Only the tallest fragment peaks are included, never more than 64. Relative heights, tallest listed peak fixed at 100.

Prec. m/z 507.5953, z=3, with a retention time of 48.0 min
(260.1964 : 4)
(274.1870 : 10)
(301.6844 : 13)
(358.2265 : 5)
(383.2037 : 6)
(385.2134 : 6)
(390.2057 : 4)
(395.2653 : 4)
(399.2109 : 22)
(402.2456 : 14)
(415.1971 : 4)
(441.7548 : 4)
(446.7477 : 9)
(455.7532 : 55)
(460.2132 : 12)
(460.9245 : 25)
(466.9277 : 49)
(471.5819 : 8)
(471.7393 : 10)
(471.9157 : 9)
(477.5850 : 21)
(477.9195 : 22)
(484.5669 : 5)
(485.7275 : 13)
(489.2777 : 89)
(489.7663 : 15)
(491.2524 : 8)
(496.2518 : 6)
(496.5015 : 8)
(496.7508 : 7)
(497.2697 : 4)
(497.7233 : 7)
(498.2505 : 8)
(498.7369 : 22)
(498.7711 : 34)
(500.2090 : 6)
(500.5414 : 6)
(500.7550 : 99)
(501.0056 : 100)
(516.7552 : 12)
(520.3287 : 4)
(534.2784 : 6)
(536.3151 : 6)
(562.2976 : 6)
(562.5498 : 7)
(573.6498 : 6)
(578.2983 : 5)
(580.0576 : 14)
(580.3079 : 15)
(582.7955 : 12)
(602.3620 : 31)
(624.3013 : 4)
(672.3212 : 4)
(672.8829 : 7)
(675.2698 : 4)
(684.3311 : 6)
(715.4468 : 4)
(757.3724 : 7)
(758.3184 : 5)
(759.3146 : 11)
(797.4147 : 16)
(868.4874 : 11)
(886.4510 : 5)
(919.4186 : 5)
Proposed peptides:
- EDAM(ox)ASKGLLSVQR 90%
Formula: C62H109N19O23S; Monoisotopic mass: 1519.7664 Da; Bond coverage: 4 of 13; Taxon: Mus musculus
Annotated peaks:
402.2456 → y3
489.2777 → y4
602.3620 → y5
301.6844 → y5++
715.4468 → y6
358.2265 → y6++
919.4186 → b9
460.2132 → b9++
516.7552 → b10++

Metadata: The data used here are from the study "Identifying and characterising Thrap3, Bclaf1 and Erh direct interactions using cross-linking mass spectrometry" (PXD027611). Source organism: Mus musculus. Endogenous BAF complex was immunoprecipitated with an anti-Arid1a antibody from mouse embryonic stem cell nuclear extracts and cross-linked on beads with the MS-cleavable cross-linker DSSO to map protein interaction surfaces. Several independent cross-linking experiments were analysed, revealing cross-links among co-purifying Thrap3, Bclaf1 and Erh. Recorded for this sample: strain: mouse embryonic stem cells; material: nuclear extract; treatment: DSSO cross-linking; extract: anti-ARID1A immunoprecipitation, high-pH reversed-phase fractionated. The digestion used trypsin. MS2 spectra: CID, acquired on Orbitrap Fusion Lumos.